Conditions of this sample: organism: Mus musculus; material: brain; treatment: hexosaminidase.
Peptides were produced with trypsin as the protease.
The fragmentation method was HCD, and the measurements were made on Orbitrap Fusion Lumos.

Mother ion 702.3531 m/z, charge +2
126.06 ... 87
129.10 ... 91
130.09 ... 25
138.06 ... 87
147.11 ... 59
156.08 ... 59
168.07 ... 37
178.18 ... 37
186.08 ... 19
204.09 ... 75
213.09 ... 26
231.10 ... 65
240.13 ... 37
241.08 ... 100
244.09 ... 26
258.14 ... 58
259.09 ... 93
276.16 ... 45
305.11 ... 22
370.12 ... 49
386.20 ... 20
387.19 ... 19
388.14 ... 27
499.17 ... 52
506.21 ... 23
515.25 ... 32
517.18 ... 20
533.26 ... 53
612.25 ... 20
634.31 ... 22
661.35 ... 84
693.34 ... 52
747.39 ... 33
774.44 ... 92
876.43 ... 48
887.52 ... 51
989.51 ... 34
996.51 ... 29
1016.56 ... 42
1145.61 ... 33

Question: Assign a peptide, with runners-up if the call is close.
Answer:
1. EEEELLKEQEK, 99%

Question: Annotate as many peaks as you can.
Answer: 129.10 y1-H2O; 130.09 y1-NH3; 147.11 y1; 231.10 a2; 241.08 b2-H2O; 258.14 y2-H2O; 259.09 b2; 276.16 y2; 370.12 b3-H2O; 386.20 y3-H2O; 387.19 y3-NH3; 388.14 b3; 499.17 b4-H2O; 515.25 y4-H2O; 517.18 b4; 533.26 y4; 612.25 b5-H2O; 661.35 y5; 693.34 p-H2O(2+); 774.44 y6; 887.52 y7; 1016.56 y8; 1145.61 y9
Further peaks fit a co-eluting peptide: GDDQLELKDDEK (2+, m/z 702.83): 506.21 y4; 634.31 y5; 747.39 y6; 876.43 y7; 989.51 y8